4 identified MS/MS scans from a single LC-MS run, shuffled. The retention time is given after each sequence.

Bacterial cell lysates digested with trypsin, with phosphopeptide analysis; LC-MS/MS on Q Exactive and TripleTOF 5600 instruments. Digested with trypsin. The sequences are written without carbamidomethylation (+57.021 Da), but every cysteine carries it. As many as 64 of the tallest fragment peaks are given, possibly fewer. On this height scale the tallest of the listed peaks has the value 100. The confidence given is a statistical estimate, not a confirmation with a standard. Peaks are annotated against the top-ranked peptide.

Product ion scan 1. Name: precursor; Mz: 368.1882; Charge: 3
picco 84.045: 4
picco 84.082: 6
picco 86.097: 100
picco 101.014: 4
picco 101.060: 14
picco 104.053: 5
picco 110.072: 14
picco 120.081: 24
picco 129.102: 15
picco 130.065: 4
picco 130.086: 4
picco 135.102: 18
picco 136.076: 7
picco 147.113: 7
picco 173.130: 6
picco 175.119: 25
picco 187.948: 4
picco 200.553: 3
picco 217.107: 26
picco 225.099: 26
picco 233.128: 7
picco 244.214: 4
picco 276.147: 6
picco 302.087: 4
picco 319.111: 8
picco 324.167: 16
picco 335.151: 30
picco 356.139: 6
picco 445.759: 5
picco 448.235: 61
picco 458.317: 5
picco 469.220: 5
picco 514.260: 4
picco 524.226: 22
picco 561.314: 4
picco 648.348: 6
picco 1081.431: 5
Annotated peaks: 175.119 = y1 +R, 335.151 = y2 +C, 448.235 = y3 +L, 561.314 = y4 +L, 648.348 = y5 +S, 225.099 = b2 +HS, 324.167 = b3 +V, 524.226 = b5-H2O, 86.097 = immonium L/I, 104.053 = immonium M, 110.072 = immonium H
Ranking:
* HSVMSLLCR: very strong
tR = 103.7 min

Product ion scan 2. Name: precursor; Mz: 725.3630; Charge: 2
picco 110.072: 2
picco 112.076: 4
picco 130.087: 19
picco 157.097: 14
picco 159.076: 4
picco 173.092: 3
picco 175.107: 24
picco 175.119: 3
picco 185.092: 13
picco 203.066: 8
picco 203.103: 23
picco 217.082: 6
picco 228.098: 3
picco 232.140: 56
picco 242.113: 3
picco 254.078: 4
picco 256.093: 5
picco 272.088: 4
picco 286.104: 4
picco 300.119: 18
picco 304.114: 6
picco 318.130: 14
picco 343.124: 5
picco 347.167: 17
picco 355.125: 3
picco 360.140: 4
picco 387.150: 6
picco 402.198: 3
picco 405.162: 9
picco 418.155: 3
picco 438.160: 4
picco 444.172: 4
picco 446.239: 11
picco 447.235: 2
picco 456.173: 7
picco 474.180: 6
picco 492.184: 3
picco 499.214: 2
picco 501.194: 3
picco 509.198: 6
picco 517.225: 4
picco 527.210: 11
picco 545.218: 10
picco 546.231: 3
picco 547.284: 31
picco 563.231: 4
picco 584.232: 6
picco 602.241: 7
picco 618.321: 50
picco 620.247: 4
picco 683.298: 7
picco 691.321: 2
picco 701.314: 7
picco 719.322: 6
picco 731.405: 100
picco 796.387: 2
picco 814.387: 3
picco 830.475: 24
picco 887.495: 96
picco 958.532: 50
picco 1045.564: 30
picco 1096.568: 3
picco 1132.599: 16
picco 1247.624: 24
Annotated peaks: 175.119 = y1 +R, 232.140 = y2 +G, 347.167 = y3 +D, 446.239 = y4 +V, 547.284 = y5 +T, 618.321 = y6 +A, 731.405 = y7 +L, 830.475 = y8 +V, 887.495 = y9 +G, 958.532 = y10 +A, 1045.564 = y11 +S, 1132.599 = y12 +S, 1247.624 = y13 +D, 203.103 = b2 +TT, 318.130 = b3 +D, 405.162 = b4 +S, 563.231 = b6 +SA, 620.247 = b7 +G, 719.322 = b8 +V, 185.092 = b2-H2O, 300.119 = b3-H2O, 387.150 = b4-H2O, 474.180 = b5-H2O, 545.218 = b6-H2O, 602.241 = b7-H2O, 701.314 = b8-H2O, 175.107 = a2, 157.097 = int(GV), 159.076 = int(SA), 173.092 = int(AT), 203.066 = int(DS), 217.082 = int(TD), 286.104 = int(TDS-H2O), 304.114 = int(TDS)
Ranking:
* TTDSSAGVLATVDGR: very strong
tR = 92.6 min

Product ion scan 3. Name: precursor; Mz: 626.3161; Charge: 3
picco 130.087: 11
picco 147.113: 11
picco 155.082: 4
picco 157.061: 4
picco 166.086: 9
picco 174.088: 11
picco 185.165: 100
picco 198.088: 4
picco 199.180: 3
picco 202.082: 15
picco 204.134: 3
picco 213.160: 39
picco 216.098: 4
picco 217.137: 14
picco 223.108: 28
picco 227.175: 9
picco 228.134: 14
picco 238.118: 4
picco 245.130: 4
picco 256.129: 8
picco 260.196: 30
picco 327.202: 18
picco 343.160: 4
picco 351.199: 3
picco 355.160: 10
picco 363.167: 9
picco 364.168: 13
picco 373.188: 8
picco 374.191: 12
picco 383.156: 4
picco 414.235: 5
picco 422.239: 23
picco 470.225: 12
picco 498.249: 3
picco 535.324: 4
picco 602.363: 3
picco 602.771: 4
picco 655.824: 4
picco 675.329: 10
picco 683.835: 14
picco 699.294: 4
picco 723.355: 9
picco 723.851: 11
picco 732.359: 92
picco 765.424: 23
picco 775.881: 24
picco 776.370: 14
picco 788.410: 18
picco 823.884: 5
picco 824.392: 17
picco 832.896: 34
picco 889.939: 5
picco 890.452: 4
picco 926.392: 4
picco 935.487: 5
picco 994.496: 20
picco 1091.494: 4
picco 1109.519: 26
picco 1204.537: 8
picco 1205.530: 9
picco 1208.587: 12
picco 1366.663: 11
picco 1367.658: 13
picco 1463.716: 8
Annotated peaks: 147.113 = y1 +K, 260.196 = y2 +I, 602.363 = y5 +RGE, 765.424 = y6 +Y, 994.496 = y8 +ND, 1109.519 = y9 +D, 1208.587 = y10 +V, 1366.663 = y12 +GT, 683.835 = y12++, 1463.716 = y13 +P, 732.359 = y13++, 775.881 = y14++ +S, 832.896 = y15++ +N, 213.160 = b2 +VL, 327.202 = b3 +N, 414.235 = b4 +S, 130.087 = y1-NH3, 675.329 = y12-NH3++, 723.355 = y13-H2O++, 723.851 = y13-NH3++, 823.884 = y15-H2O++, 824.392 = y15-NH3++, 185.165 = a2, 155.082 = int(PG), 174.088 = int(NS-CO), 202.082 = int(NS), 228.134 = int(LN), 238.118 = int(PGT-H2O), 256.129 = int(PGT), 343.160 = int(SPGT), 470.225 = int(PGTVD), 1367.658 = y12 isotope
Ranking:
* VLNSPGTVDNDYRGEIK: very strong
tR = 68.3 min

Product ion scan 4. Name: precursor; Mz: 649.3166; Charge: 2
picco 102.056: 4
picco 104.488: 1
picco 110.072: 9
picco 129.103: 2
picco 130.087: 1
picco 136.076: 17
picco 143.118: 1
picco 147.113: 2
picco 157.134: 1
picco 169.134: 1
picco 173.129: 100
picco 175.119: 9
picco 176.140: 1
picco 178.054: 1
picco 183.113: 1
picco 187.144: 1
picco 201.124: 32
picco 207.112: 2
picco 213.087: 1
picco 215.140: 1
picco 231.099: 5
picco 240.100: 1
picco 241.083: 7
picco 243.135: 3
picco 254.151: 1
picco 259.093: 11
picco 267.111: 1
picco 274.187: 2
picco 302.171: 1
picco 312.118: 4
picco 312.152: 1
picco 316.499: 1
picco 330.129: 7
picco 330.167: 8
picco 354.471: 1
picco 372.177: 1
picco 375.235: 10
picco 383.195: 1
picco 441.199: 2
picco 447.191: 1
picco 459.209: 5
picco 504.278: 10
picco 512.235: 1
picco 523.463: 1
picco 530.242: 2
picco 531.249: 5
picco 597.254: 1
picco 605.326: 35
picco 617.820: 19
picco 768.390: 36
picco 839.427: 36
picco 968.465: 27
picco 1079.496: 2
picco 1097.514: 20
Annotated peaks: 175.119 = y1 +R, 274.187 = y2 +V, 375.235 = y3 +T, 504.278 = y4 +E, 605.326 = y5 +T, 768.390 = y6 +Y, 839.427 = y7 +A, 968.465 = y8 +E, 1097.514 = y9 +E, 201.124 = b2 +SL, 330.167 = b3 +E, 459.209 = b4 +E, 530.242 = b5 +A, 1079.496 = y9-H2O, 183.113 = b2-H2O, 312.152 = b3-H2O, 441.199 = b4-H2O, 512.235 = b5-H2O, 173.129 = a2, 302.171 = a3, 213.087 = int(TE-H2O), 215.140 = int(LE-CO), 231.099 = int(TE), 241.083 = int(EE-H2O), 243.135 = int(LE), 259.093 = int(EE), 312.118 = int(EEA-H2O), 330.129 = int(EEA), 372.177 = int(LEE), 102.056 = immonium E, 136.076 = immonium Y
Ranking:
* SLEEAYTETVR: very strong
tR = 86.7 min